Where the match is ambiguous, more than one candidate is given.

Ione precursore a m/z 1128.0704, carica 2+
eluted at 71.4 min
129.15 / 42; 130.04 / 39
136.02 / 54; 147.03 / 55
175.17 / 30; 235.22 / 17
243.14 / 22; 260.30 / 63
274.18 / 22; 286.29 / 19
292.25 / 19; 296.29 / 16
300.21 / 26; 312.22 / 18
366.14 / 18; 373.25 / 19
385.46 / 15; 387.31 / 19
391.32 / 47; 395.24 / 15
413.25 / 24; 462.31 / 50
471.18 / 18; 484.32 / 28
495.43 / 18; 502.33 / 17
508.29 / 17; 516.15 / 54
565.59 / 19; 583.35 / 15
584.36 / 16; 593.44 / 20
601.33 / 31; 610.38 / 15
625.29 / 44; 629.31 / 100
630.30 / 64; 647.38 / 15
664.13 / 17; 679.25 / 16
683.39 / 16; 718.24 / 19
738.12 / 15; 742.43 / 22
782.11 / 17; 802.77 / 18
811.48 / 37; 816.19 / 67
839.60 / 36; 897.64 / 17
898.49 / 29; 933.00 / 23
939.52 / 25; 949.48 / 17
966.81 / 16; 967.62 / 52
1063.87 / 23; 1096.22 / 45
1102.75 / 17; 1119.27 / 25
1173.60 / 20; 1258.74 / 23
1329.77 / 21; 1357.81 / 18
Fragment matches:
ion	m/z
y1-H2O	129.15
Imm-Y	136.02
y1	147.03
y2-NH3	243.14
y2	260.30
b2	286.29
y3-H2O	373.25
b3	387.31
y3	391.32
y4	462.31
b4	516.15
a5	601.33
y5	625.29
b5	629.31
y7	811.48
b15++	816.19
b7	839.60
b16++	897.64
y8	898.49
a9	939.52
b9-H2O	949.48
b9	967.62
y19++	1063.87
precursor-H2O++	1119.27
b11	1258.74
b12	1357.81
Peptide call: ERTELPLGAYQVSGEYAMIK
Reliability: medium, 65%
Other contenders: ERTELPIGAYQVSGEYAMIK (very low, 30%)
These differ only by I and L, which have the same mass.
Observed mass: 2254.126 Da

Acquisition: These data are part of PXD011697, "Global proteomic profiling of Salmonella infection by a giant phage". Experimental condition: organism: Salmonella enterica serovar Typhimurium; material: cells; medium: M9CA medium with glucose. The enzyme used for digestion was trypsin. Source instrument: Orbitrap Fusion Lumos. Fragment m/z values are accurate only to about 0.5.